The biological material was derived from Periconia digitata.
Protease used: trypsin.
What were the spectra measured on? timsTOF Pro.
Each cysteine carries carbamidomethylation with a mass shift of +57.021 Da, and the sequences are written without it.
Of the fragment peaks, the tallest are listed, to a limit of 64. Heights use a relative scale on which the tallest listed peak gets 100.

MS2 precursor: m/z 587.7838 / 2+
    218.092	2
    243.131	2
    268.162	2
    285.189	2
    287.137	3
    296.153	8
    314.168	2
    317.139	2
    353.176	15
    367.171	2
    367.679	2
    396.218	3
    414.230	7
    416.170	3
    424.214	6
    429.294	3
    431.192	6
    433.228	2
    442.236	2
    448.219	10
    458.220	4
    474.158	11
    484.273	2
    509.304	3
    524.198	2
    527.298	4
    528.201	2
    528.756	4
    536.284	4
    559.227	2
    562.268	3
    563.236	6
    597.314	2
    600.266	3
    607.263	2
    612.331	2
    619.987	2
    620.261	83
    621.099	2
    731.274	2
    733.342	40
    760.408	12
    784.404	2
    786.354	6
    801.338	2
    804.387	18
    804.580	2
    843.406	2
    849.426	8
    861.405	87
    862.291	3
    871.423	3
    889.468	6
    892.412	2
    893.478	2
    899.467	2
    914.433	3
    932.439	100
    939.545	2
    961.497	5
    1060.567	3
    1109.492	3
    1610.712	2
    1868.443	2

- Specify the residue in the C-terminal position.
  K = lysine.

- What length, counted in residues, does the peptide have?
  It contains 11 residues.

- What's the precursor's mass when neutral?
  Take the m/z, subtract 1.00728, multiply what remains by 2, and you get 1173.553 Da.

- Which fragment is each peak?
  b2: 243.131
b3-H2O: 296.153
b3: 314.168
b4-H2O: 353.176
y6 2+: 367.171
b5-H2O: 424.214
y3-NH3: 431.192
y3: 448.219
y9-NH3 2+: 458.220
int. GDWD: 474.158
y4: 563.236
b7: 612.331
y5: 620.261
y6: 733.342
y7: 804.387
y8-H2O: 843.406
y8: 861.405
y9-H2O: 914.433
y9: 932.439

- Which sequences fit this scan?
  ELAGAIGDWDK 99%